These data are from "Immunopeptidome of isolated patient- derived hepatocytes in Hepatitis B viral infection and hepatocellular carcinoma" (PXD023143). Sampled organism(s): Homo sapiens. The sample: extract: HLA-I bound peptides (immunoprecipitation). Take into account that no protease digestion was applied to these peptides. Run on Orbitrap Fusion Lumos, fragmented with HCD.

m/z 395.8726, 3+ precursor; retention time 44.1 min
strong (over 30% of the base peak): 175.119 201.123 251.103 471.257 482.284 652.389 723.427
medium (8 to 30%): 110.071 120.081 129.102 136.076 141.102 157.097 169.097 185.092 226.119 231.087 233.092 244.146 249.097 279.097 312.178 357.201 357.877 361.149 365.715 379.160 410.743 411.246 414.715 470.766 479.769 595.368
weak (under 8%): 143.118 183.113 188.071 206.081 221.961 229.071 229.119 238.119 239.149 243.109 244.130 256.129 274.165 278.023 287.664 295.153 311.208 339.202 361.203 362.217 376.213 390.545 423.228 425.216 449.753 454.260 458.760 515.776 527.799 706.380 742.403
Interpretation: DYSPAGLAVHR (prob. 99%)
Precursor mass error: +1.8 ppm; Measured neutral mass: 1184.596 Da; Order not fixed by the main ion series: D1-Y2
Peak assignments: a2 at 251.10, y7 at 723.43, y6 at 652.39, y4 at 482.28, y1 at 175.12, Y immonium at 136.08, y3 at 411.25, y8 2+ at 410.74, internal-SP-CO at 157.10, internal-SP at 185.09, internal-PA-CO at 141.10, y2 at 312.18, b2 at 279.10, internal-PA at 169.10, internal-PAG at 226.12, H immonium at 110.07, y5 at 595.37, y8 3+ at 274.17, y9 2+ at 454.26, internal-SPA-H2O at 238.12, internal-SPA at 256.13, y7 2+ at 362.22, y2-NH3 at 295.15, internal-PAGL at 339.20